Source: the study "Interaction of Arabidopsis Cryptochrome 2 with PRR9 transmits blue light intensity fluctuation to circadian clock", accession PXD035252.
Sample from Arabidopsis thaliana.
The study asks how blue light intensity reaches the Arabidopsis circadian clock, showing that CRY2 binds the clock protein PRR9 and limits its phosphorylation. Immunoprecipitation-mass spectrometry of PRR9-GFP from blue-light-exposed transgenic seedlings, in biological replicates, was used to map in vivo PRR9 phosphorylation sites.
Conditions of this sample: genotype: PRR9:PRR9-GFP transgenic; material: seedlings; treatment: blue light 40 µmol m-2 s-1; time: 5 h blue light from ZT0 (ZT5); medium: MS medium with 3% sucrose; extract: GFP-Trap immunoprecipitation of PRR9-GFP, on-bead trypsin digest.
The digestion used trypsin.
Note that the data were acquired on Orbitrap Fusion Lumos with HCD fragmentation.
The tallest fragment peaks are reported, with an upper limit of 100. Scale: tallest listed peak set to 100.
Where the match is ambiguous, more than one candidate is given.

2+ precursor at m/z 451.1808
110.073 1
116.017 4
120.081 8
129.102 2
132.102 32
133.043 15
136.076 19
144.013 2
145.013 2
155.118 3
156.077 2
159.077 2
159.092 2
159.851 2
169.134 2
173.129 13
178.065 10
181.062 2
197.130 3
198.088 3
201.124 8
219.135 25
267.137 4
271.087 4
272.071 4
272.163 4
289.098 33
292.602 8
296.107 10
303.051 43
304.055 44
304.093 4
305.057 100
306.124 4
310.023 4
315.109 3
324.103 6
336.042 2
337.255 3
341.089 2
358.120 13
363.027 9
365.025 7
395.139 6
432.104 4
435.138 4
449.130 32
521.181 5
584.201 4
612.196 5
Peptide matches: {"C[Carbamidomethyl]QC[Carbamidomethyl]YASL": "firm"}
Modifications: carbamidomethylation on C1 and carbamidomethylation on C3
Chemical formula: C36H56N10O13S2
Intensity explained: 37%
Cleavages seen: 5 of 6
Precursor neutral mass: 900.347 Da
Peptide ends: one end was not made by the enzyme
Ion assignments: b(2) at 289.098 | y(1) at 132.102 | b(3) at 449.130 | y(2) at 219.135 | immonium Y at 136.076 | a(1) at 133.043 | y(2)-H2O at 201.124 | C[Carbamidomethyl]YA internal at 395.139 | b(4) at 612.196 | y(3)-H2O at 272.163 | a(4) at 584.201 | b(2)-H2O at 271.087 | b(2)-NH3 at 272.071 | b(3)-NH3 at 432.104